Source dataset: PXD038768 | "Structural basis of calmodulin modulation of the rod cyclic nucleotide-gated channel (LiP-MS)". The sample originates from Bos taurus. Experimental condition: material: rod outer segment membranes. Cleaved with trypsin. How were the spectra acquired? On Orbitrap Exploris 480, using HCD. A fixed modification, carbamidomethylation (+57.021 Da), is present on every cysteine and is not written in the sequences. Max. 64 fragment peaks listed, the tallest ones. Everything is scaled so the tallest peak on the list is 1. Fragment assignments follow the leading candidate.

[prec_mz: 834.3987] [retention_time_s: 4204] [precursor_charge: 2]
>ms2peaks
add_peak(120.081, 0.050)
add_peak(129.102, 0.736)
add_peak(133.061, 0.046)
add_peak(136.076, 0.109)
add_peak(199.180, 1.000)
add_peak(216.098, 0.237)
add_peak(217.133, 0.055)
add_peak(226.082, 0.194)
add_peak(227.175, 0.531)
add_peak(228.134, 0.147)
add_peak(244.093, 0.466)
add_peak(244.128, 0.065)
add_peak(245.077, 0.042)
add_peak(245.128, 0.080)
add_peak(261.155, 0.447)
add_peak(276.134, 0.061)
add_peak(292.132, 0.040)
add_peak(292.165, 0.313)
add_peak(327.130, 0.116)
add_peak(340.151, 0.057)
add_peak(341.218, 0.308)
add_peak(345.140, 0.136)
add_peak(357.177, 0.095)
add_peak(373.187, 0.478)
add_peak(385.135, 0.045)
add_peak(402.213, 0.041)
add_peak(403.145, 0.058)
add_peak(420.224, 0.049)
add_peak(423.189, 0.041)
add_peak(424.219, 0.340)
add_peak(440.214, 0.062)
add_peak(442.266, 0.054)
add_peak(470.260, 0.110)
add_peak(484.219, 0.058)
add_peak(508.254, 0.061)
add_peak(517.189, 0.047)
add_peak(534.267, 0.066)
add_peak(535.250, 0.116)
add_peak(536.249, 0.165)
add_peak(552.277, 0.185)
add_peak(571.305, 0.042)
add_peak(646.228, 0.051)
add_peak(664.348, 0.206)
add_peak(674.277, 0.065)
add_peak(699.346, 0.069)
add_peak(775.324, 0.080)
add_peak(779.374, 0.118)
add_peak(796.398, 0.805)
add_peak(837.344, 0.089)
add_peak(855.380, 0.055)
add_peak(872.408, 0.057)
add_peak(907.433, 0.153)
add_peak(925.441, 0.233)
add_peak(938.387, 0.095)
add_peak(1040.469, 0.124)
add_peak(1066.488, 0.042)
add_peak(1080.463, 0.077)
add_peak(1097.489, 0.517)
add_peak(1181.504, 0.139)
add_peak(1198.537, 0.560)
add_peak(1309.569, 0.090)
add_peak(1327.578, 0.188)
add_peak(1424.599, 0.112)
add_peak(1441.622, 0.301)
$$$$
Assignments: 133.061 y1, 261.155 y2, 424.219 y3, 552.277 y4, 699.346 y5, 796.398 y6, 925.441 y7, 1040.469 y8, 1097.489 y9, 1198.537 y10, 1327.578 y11, 1441.622 y12, 227.175 b2, 341.218 b3, 470.260 b4, 571.305 b5, 244.128 y2-NH3, 534.267 y4-H2O, 535.250 y4-NH3, 779.374 y6-NH3, 907.433 y7-H2O, 1080.463 y9-NH3, 1181.504 y10-NH3, 1309.569 y11-H2O, 1424.599 y12-NH3, 855.380 b8-NH3, 199.180 a2, 442.266 a4, 216.098 int. NE-CO, 217.133 int. PF-CO, 226.082 int. NE-H2O, 228.134 int. LN, 244.093 int. NE, 245.077 int. DE, 245.128 int. PF, 276.134 int. FQ, 292.165 int. YK, 327.130 int. NET-H2O, 345.140 int. NET, 357.177 int. LNE, 373.187 int. PFQ, 403.145 int. ETGD, 420.224 int. QYK, 536.249 int. PFQY, 664.348 int. PFQYK, 120.081 Imm-F, 136.076 Imm-Y
Best match: LLNETGDEPFQYKN
Certainty: secure
Molecular formula: C74H110N18O26
Specificity: one end was not made by the enzyme